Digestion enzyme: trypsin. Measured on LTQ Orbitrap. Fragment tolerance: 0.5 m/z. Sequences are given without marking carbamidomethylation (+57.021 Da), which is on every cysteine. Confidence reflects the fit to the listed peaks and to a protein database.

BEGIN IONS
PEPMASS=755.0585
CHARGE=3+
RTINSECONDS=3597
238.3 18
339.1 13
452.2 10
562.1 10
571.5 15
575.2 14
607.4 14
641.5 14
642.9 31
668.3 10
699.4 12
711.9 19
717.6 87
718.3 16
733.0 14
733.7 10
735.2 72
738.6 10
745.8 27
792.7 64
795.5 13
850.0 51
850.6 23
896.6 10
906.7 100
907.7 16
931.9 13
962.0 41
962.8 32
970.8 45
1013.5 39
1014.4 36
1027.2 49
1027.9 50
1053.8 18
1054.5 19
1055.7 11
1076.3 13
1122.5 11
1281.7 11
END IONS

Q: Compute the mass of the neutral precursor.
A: It comes to 2262.154 Da, via (m/z − 1.00728) × 3.

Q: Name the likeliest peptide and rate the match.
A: LPLQLDDAIR(+6.02)PEVEGEEDGR(+6.02) (confident)

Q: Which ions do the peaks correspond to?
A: {"y16++": 906.7, "y19+++": 717.6, "y13++": 735.2, "y14++": 792.7, "y15++": 850.0, "y18++": 1027.2, "y17++": 970.8, "b18++": 1013.5, "y11++": 642.9, "y2": 238.3, "b10++": 571.5, "b7": 795.5, "y12++": 699.4, "y10": 1122.5, "y8": 896.6, "y10++": 562.1, "b4": 452.2, "y6": 668.3}

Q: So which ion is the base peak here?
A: m/z 906.7 corresponds to y16++, i.e. the last 16 residues (LDDAIRPEVEGEEDGR), charge 2+.

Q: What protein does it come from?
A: Aspartate--tRNA ligase, cytoplasmic (Dars1, Q922B2), residues 152 to 171.

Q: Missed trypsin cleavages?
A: None present.

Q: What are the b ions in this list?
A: b4, b7, b10 and b18.